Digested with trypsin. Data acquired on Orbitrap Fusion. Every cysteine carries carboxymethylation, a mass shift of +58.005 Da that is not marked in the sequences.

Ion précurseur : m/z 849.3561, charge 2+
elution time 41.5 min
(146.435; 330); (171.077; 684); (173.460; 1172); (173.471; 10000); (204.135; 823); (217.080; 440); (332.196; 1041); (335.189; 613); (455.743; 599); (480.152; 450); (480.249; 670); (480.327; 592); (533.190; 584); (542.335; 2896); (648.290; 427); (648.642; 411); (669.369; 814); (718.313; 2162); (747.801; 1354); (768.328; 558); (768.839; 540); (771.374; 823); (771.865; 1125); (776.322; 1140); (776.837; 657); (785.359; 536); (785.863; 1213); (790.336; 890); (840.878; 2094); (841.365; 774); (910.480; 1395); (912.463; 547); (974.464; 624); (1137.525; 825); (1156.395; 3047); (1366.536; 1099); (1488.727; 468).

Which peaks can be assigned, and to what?
204.135 = y2, 332.196 = y3, 542.335 = y5, 974.464 = y8, 718.313 = y11^2, 1156.395 = b8, 1366.536 = b10, 747.801 = b11^2, 776.322 = b12^2

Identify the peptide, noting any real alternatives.
FDCHYCRDPLQGK (0.99)

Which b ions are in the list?
b8, b10, b11 and b12.

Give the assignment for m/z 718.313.
m/z 718.313 is due to y11^2, that is, the last 11 residues (CHYCRDPLQGK), charge 2+.